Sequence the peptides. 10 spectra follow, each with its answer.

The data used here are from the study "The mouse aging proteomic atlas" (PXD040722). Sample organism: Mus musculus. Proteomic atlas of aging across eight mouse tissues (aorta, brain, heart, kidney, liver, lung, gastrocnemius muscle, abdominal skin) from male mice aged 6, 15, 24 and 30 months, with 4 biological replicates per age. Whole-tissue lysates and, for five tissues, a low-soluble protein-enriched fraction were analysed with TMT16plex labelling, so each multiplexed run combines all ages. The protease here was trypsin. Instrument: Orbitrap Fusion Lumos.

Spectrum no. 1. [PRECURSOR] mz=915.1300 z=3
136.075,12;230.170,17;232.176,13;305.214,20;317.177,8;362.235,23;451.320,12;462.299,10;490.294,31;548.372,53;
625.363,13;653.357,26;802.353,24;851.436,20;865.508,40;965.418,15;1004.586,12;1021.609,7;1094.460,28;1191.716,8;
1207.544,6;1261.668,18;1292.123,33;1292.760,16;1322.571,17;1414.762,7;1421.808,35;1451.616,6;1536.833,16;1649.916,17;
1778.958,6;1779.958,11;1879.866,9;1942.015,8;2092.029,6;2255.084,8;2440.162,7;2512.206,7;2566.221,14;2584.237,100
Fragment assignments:
y1 +K[+304.2071] 451.320
y2 +P 548.372
y5 +PGY 865.508
y6 +R 1021.609
y8 +AV 1191.716
y9 +T 1292.760
y10 +E 1421.808
y11 +D 1536.833
y12 +L 1649.916
y13 +E 1778.958
y14 +Y 1942.015
b1 +[+304.2071]-G 362.235
b2 +Q 490.294
b3 +Y 653.357
b4 +C[+45.9877] 802.353
b5 +Y 965.418
b6 +E 1094.460
b7 +L 1207.544
b8 +D 1322.571
b9 +E 1451.616
y6-NH3 1004.586
a2 462.299
a3 625.363
imm. Y 136.075
intact tag 305.214
y13 M+1 1779.958
Putative IDs:
* [+304.2071]-GQYC[+45.9877]YELDETAVRPGYPK[+304.2071] - very likely

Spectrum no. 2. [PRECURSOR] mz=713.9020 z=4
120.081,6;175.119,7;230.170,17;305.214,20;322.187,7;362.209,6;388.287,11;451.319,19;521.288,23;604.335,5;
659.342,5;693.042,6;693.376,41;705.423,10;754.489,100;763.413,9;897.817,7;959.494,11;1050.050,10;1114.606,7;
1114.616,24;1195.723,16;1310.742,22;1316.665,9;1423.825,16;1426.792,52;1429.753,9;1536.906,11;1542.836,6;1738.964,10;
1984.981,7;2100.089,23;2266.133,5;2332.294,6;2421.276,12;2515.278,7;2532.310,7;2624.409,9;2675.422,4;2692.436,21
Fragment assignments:
y1 +K(tmtpro) 451.319
y3 +FR 754.489
y7 1114.616
y9 +SD 1316.665
y10 +I 1429.753
y11 +I 1542.836
y15 2332.294
b2 +(tmtpro)-TD 521.288
b4 +LE 763.413
b5 +K(tmtpro) 1195.723
b6 +D 1310.742
b7 +I 1423.825
b8 +I 1536.906
b10 +SD 1738.964
b14^2 1050.050
precursor^2 1426.792
imm. F 120.081
intact tag 305.214
Putative IDs:
* (tmtpro)-TDLEK(tmtpro)DIISDTSGDFRK(tmtpro) - near certain

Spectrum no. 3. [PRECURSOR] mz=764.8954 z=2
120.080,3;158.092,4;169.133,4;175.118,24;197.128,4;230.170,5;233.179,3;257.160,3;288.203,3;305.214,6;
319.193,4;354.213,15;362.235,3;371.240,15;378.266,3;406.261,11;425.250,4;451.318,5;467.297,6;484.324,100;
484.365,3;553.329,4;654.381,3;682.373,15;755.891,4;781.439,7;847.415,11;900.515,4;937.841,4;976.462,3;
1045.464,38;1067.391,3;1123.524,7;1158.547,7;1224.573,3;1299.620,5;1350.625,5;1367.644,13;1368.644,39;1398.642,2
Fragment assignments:
y1 +R 175.118
y3 +PV 371.240
y4 +L 484.324
y7 +VC[+45.9877]D 847.415
y8 +E 976.462
y9 +F 1123.524
b1 +[+304.2071]-T 406.261
b2 +F 553.329
b3 +E 682.373
b4 +V 781.439
b6 +C[+45.9877]D 1045.464
b7 +L 1158.547
y1-NH3 158.092
y2-NH3 257.160
y3-NH3 354.213
y4-NH3 467.297
a1 378.266
a3 654.381
precursor-H2O^2 755.891
internal-PV-CO 169.133
internal-PV 197.128
imm. F 120.080
intact tag 305.214
Putative IDs:
* [+304.2071]-TFEVC[+45.9877]DLPVR - very likely

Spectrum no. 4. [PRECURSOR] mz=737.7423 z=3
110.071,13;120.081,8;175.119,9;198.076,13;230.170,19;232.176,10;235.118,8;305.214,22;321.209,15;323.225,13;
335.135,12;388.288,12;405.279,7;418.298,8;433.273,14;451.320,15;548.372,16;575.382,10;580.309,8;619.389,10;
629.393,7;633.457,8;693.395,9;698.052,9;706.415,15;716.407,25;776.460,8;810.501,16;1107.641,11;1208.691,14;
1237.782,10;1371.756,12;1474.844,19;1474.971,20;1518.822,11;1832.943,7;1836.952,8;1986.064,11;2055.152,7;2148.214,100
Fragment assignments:
y1 +K(tmtpro) 451.320
y2 +P 548.372
y8 1107.641
y9 +T 1208.691
y10 +Y 1371.756
y11 +F 1518.822
b2 +(tmtpro)-GA 433.273
b3 +M(ox) 580.309
b4 +I 693.395
y14-NH3 1832.943
b4-CH4SO 629.393
b5-CH4SO 776.460
a2 405.279
precursor-CH4SO^3 716.407
imm. F 120.081
intact tag 305.214
Putative IDs:
* (tmtpro)-GAM(ox)IFYTSGTTGRPK(tmtpro) - near certain

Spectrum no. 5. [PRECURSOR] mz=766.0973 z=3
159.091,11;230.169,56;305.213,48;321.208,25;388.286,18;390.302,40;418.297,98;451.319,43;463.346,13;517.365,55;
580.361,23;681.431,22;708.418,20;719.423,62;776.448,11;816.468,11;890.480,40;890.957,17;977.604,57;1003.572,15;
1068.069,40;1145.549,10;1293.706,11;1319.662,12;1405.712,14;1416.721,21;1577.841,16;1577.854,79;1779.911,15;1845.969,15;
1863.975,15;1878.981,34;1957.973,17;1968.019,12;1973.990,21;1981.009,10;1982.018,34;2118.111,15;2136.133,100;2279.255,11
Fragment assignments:
y1 +K(tmtpro) 451.319
y2 +E 580.361
y3 +Q 708.418
y5 +RI 977.604
y8 +NSD 1293.706
y11 +GNI 1577.854
y13 +SD 1779.911
y14 +V 1878.981
b1 +(tmtpro)-L 418.297
b2 +V 517.365
b4 +SD 719.423
b5 +G 776.448
b6 +N 890.480
b7 +I 1003.572
b10 +NSD 1319.662
b14 1845.969
a1 390.302
intact tag 305.213
Putative IDs:
* (tmtpro)-LVSDGNINSDRIQEK(tmtpro) - near certain

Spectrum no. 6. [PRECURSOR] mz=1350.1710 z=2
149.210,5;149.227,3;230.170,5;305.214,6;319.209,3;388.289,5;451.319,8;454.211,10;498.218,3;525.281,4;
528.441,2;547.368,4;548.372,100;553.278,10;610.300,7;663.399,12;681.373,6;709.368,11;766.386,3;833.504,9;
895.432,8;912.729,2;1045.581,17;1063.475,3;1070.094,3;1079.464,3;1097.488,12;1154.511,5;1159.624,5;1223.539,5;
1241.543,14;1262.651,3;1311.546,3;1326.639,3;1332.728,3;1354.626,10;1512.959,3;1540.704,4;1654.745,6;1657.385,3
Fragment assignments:
y1 +K[+304.2071] 451.319
y2 +P 548.372
y3 +D 663.399
y5 +GI 833.504
y7 +PD 1045.581
y8 +N 1159.624
b1 +[+304.2071]-C[+45.9877] 454.211
b2 +V 553.278
b3 +G 610.300
b4 +V 709.368
b5 +G 766.386
b6 +E 895.432
b8 +SD 1097.488
b9 +G 1154.511
b10 +S 1241.543
b11 +I 1354.626
b12 +W 1540.704
b13 +N 1654.745
b10-H2O 1223.539
a2 525.281
a4 681.373
a11 1326.639
internal-PDGID 498.218
intact tag 305.214
Putative IDs:
* [+304.2071]-C[+45.9877]VGVGESDGSIWNPDGIDPK[+304.2071] - very likely

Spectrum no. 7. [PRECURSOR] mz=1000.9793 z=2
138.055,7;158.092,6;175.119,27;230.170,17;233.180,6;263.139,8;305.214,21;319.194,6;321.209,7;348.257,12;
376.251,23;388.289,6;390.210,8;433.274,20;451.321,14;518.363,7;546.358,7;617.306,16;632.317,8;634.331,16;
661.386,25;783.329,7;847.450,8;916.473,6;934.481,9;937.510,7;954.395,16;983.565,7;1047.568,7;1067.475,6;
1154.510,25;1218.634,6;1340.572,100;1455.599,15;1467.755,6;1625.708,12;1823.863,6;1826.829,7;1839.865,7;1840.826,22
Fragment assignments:
y1 +R 175.119
y3 +SQ 390.210
y5 +PF 634.331
y6 +C[+45.9877] 783.329
y8 +GN 954.395
y9 +I 1067.475
y10 +S 1154.510
y12 +GE 1340.572
y13 +D 1455.599
y15 +GI 1625.708
b1 +[+304.2071]-A 376.251
b2 +G 433.274
b3 +I 546.358
b4 +D 661.386
b6 +GE 847.450
b7 +S 934.481
b8 +I 1047.568
b10 +GN 1218.634
b15 1826.829
y1-NH3 158.092
y5-NH3 617.306
b7-H2O 916.473
a1 348.257
a3 518.363
intact tag 305.214
Putative IDs:
* [+304.2071]-AGIDGESIGNC[+45.9877]PFSQR - very likely

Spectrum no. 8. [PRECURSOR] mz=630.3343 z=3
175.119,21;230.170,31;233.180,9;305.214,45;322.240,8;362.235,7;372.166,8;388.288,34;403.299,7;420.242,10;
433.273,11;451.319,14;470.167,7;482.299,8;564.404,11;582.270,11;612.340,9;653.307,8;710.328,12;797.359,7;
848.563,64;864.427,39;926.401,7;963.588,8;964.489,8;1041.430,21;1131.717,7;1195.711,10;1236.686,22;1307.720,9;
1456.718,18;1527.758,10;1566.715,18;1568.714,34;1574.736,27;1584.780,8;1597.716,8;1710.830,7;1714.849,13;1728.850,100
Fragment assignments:
y1 +R 175.119
y5 848.563
y6 +D 963.588
y6^2 482.299
y9 +GSE 1236.686
y10 +A 1307.720
y11 +C[+45.9877] 1456.718
y12 +A 1527.758
b1 +[+304.2071]-G 362.235
b2 +A 433.273
b3 +C[+45.9877] 582.270
b4 +A 653.307
b5 +G 710.328
b6 +S 797.359
b7 +E 926.401
b8 +D 1041.430
intact tag 305.214
Putative IDs:
* [+304.2071]-GAC[+45.9877]AGSEDAVK[+304.2071]AR - very likely

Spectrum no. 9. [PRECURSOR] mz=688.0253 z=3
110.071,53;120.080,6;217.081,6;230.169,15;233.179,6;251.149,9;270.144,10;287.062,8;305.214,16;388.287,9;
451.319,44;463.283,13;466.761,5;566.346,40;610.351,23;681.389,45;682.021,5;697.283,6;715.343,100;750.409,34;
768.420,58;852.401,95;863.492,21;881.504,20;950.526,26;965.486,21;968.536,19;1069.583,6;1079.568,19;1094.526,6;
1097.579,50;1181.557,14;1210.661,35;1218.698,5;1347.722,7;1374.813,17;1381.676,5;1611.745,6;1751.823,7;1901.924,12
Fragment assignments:
y1 +K[+304.2071] 451.319
y2 +D 566.346
y3 +C[+45.9877] 715.343
y4 +H 852.401
y5 +L 965.486
y6 +E 1094.526
y7 +S 1181.557
y9 +SL 1381.676
b2 +[+304.2071]-GT 463.283
b3 +F 610.351
b4 +A 681.389
b5 +S 768.420
b6 +L 881.504
b7 +S 968.536
b8 +E 1097.579
b9 +L 1210.661
b10 +H 1347.722
b12 +C[+45.9877]D 1611.745
b5-H2O 750.409
b6-H2O 863.492
b7-H2O 950.526
b8-H2O 1079.568
a8 1069.583
precursor-H2O^3 682.021
internal-SE 217.081
internal-LH 251.149
internal-HC[+45.9877] 287.062
imm. H 110.071
imm. F 120.080
intact tag 305.214
Putative IDs:
* [+304.2071]-GTFASLSELHC[+45.9877]DK[+304.2071] - very likely

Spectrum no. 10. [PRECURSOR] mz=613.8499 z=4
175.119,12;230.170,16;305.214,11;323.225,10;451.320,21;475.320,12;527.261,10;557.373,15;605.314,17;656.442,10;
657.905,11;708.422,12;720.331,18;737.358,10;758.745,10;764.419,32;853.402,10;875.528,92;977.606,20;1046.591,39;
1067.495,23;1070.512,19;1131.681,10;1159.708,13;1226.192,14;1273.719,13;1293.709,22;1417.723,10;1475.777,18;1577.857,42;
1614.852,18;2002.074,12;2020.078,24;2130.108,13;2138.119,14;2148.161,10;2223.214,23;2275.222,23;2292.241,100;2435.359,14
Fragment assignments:
y1 +K(tmtpro) 451.320
y3 +QE 708.422
y5 +RI 977.606
y8 +NSD 1293.709
y11 +GNI 1577.857
b5 875.528
b7 +GN 1046.591
b9 +IN 1273.719
b11 +SD 1475.777
b15 2002.074
b2-NH3 557.373
b3-NH3 656.442
b12-NH3 1614.852
intact tag 305.214
Putative IDs:
* (tmtpro)-RLVSDGNINSDRIQEK(tmtpro) - very likely